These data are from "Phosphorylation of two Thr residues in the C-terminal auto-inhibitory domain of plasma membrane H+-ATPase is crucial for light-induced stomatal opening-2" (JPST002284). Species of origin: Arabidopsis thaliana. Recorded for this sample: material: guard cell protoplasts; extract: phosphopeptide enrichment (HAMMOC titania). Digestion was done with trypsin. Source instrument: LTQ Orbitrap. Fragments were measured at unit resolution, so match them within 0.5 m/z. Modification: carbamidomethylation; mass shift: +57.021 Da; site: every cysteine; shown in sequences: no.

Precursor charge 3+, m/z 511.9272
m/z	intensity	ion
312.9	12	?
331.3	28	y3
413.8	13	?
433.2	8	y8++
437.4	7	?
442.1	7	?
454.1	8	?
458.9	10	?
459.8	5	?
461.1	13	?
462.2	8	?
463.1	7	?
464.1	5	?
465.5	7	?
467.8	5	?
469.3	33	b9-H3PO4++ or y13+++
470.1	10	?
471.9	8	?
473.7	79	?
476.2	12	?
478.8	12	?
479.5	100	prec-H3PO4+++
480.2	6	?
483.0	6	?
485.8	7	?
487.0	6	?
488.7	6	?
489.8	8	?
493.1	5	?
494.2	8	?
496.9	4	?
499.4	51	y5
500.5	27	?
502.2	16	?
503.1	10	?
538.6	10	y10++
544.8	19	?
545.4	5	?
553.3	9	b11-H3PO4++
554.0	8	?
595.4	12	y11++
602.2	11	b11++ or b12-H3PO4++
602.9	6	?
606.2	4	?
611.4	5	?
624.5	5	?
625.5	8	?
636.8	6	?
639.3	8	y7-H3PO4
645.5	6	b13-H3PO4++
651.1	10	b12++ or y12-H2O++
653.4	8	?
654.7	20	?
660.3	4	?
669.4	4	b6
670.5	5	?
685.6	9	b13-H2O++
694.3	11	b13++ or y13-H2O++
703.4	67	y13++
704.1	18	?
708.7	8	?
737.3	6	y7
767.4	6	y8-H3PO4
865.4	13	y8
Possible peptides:
* KSENPIKAS[+79.9663]PAPSK, 99%
Mods: phosphorylation on S9 | Formula: C63H109N18O24P | Calculated monoisotopic mass: 1532.7600 Da | Error: -0.1 ppm | Cleavages seen: 7 of 13 | Observed mass: 1532.760 Da | Stretches of unproven order: S2-E3, P5-I6, A8-S9, P10-A11, P12-K14